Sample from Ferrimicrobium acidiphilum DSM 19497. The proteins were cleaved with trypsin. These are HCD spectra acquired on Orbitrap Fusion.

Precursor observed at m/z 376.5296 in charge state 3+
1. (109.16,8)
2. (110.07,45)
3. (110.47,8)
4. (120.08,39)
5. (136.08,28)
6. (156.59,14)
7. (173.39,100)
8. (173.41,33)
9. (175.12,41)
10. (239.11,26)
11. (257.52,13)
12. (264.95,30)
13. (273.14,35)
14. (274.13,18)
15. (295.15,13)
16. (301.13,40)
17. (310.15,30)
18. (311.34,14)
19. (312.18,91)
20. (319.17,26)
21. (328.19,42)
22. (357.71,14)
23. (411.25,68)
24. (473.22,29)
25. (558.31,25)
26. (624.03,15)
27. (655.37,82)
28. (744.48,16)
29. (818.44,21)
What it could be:
  ATHYPFVHR (99%)
Modifications: none
Formula: C53H74N16O12
Calculated monoisotopic mass: 1126.5672 Da
Share of listed intensity explained: 72%
Protein's organism: Ferrimicrobium acidiphilum
Neutral mass: 1126.567 Da
Specificity: one end was not made by the enzyme
Order taken from the database: A1-T2
Fragment assignments: y1 175.12, y2 312.18, y2^2+ 156.59, y3 411.25, y4 558.31, y5 655.37, y5^2+ 328.19, y6 818.44, y7^3+ 319.17, b3 310.15, b4 473.22, y2-NH3 295.15, int(TH) 239.11, int(HY-CO) 273.14, int(HY) 301.13, immonium H 110.07, immonium F 120.08, immonium Y 136.08